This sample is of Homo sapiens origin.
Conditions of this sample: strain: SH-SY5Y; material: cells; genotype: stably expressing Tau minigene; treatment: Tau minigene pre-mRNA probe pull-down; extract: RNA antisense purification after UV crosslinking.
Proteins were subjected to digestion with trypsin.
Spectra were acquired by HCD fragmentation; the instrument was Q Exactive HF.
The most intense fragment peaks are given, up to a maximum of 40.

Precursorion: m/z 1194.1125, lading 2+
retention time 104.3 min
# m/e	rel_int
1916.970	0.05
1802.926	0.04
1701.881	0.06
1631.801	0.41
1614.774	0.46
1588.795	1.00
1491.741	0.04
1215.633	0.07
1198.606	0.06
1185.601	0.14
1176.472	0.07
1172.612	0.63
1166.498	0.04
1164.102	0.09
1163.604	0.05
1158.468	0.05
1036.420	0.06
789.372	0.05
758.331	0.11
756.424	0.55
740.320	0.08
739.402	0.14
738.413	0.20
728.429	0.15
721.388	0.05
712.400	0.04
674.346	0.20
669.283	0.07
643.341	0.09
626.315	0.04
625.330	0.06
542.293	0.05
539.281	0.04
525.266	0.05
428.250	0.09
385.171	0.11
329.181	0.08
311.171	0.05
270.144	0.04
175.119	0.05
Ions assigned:
175.119: y1 +R
674.346: y6
789.372: y7 +D
1215.633: y11
1631.801: y15
329.181: b3 +KAE
428.250: b4 +V
542.293: b5 +N
643.341: b6 +T
756.424: b7 +I
1198.606: y11-NH3
1614.774: y15-NH3
311.171: b3-H2O
525.266: b5-NH3
625.330: b6-H2O
626.315: b6-NH3
738.413: b7-H2O
739.402: b7-NH3
728.429: a7
1185.601: precursor-NH3²⁺
Leading candidate: KAEVNTIPGFDGVVK[+43.0058]DAEEAVR, 0.40
Observed mass: 2386.210 Da